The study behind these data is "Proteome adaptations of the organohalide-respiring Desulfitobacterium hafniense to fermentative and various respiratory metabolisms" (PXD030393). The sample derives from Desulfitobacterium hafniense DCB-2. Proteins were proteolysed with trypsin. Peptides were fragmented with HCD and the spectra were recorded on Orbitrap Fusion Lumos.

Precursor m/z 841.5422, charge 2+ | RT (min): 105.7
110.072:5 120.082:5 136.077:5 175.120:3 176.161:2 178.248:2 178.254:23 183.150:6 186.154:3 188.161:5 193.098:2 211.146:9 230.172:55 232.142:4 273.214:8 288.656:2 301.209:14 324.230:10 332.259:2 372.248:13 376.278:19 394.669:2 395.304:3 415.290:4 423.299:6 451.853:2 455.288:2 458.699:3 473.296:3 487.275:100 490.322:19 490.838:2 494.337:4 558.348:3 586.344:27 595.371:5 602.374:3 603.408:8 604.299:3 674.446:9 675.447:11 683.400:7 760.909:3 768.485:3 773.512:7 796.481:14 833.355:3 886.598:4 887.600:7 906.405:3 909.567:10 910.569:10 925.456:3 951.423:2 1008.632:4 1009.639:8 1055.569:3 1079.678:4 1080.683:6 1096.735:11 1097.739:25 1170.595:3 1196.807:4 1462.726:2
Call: (+229.16)-AADVPIIVAINK(+229.16)
P(correct): 99%
PTMs: a TMT 6/10/11-plex tag on the N-terminus and a TMT 6/10/11-plex tag on K12; Calculated monoisotopic mass: 1681.0544 Da; Precursor error: +9.2 ppm; Explained intensity: 69%; Bond coverage: 11 of 11; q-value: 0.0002; Species: Desulfitobacterium hafniense; Precursor neutral mass: 1681.070 Da; Residues the ladder does not order: none
What each peak is:
110.072 5 unknown
120.082 5 unknown
136.077 5 unknown
175.120 3 unknown
176.161 2 unknown
178.248 2 unknown
178.254 23 unknown
183.150 6 internal-PI-CO
186.154 3 unknown
188.161 5 unknown
193.098 2 unknown
211.146 9 internal-PI
230.172 55 intact tag
232.142 4 unknown
273.214 8 a1+
288.656 2 unknown
301.209 14 b1+
324.230 10 internal-PII
332.259 2 unknown
372.248 13 b2+
376.278 19 y1+
394.669 2 unknown
395.304 3 unknown
415.290 4 unknown
423.299 6 internal-VPII
451.853 2 unknown
455.288 2 unknown
458.699 3 unknown
473.296 3 y2-NH3+
487.275 100 b3+
490.322 19 y2+
490.838 2 unknown
494.337 4 internal-PIIVA
558.348 3 a4+
586.344 27 b4+
595.371 5 unknown
602.374 3 unknown
603.408 8 y3+
604.299 3 unknown
674.446 9 y4+
675.447 11 unknown
683.400 7 b5+
760.909 3 unknown
768.485 3 a6+
773.512 7 y5+
796.481 14 b6+
833.355 3 unknown
886.598 4 y6+
887.600 7 unknown
906.405 3 unknown
909.567 10 b7+
910.569 10 b7+ iso1
925.456 3 unknown
951.423 2 unknown
1008.632 4 b8+
1009.639 8 unknown
1055.569 3 unknown
1079.678 4 b9+
1080.683 6 unknown
1096.735 11 y8+
1097.739 25 unknown
1170.595 3 unknown
1196.807 4 unknown
1462.726 2 unknown